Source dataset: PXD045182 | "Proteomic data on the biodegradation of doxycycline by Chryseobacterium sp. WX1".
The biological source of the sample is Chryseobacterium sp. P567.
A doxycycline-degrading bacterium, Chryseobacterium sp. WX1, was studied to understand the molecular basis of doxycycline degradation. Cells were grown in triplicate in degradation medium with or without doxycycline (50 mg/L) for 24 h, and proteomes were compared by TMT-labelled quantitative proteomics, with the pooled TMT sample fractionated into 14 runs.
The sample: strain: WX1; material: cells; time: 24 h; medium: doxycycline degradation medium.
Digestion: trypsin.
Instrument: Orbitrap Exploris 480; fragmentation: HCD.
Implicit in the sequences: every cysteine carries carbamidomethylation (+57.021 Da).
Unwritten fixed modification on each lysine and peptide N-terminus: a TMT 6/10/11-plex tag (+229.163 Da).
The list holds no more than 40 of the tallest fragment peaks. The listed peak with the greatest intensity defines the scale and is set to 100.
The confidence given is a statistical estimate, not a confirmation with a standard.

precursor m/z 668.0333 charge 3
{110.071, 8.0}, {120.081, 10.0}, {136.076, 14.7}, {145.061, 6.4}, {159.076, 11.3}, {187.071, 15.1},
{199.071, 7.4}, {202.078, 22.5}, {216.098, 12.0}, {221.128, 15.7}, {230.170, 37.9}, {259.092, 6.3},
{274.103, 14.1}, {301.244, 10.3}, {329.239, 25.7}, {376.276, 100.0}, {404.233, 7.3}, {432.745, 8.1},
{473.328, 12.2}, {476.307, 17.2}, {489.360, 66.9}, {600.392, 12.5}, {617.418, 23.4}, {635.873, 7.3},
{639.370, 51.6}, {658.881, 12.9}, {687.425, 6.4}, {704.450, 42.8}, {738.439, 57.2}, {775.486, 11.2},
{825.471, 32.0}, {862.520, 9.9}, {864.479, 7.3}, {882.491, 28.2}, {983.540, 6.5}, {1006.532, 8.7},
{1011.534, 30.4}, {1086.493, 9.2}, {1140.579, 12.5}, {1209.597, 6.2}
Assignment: VFYVSGEESASQIK [very high]
Calculated mass: 2001.0825 Da
Precursor error: -2.2 ppm
Explained intensity: 85%
Backbone bonds with an ion: 13 of 13
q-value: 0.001
Residues whose order the peaks leave open: none
Ions assigned:
{110.071, 8.0} n/a, {120.081, 10.0} imm(F), {136.076, 14.7} imm(Y), {145.061, 6.4} internal SG, {159.076, 11.3} internal SA, {187.071, 15.1} internal GE,
{199.071, 7.4} n/a, {202.078, 22.5} n/a, {216.098, 12.0} internal SQ, {221.128, 15.7} n/a, {230.170, 37.9} cleaved tag, {259.092, 6.3} internal EE,
{274.103, 14.1} internal SGE, {301.244, 10.3} a1, {329.239, 25.7} b1, {376.276, 100.0} y1, {404.233, 7.3} n/a, {432.745, 8.1} n/a,
{473.328, 12.2} n/a, {476.307, 17.2} b2, {489.360, 66.9} y2, {600.392, 12.5} y3-NH3, {617.418, 23.4} y3, {635.873, 7.3} n/a,
{639.370, 51.6} b3, {658.881, 12.9} n/a, {687.425, 6.4} y4-NH3, {704.450, 42.8} y4, {738.439, 57.2} b4, {775.486, 11.2} y5,
{825.471, 32.0} b5, {862.520, 9.9} y6, {864.479, 7.3} b6-H2O, {882.491, 28.2} b6, {983.540, 6.5} a7, {1006.532, 8.7} n/a,
{1011.534, 30.4} b7, {1086.493, 9.2} n/a, {1140.579, 12.5} b8, {1209.597, 6.2} b9-H2O